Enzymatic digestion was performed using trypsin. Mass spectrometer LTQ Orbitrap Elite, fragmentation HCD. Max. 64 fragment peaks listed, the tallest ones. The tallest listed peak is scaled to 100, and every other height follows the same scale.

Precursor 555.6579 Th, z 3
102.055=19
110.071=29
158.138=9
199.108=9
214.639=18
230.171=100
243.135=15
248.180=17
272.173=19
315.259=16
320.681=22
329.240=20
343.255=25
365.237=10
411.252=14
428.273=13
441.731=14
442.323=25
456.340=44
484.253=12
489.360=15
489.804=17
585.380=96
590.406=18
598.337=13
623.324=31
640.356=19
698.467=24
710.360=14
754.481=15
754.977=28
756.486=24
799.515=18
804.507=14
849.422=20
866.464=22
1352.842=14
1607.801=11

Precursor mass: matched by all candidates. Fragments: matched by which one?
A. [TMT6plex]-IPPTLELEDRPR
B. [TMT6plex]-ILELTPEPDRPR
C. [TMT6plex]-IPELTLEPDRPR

Option B. Matching the b and y ions to the spectrum gives 4 for A, 11 for B and 6 for C.

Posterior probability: 0.99
Annotation: 102.055 is immonium E, 199.108 is internal TP, 214.639 is y3 2+, 230.171 is intact tag, 243.135 is internal LE, 272.173 is y2, 315.259 is a1, 320.681 is y5 2+, 343.255 is b1, 411.252 is y3-NH3, 428.273 is y3, 456.340 is b2, 484.253 is y8 2+, 585.380 is b3, 623.324 is y5-NH3, 640.356 is y5, 698.467 is b4, 799.515 is b5, 849.422 is y7-NH3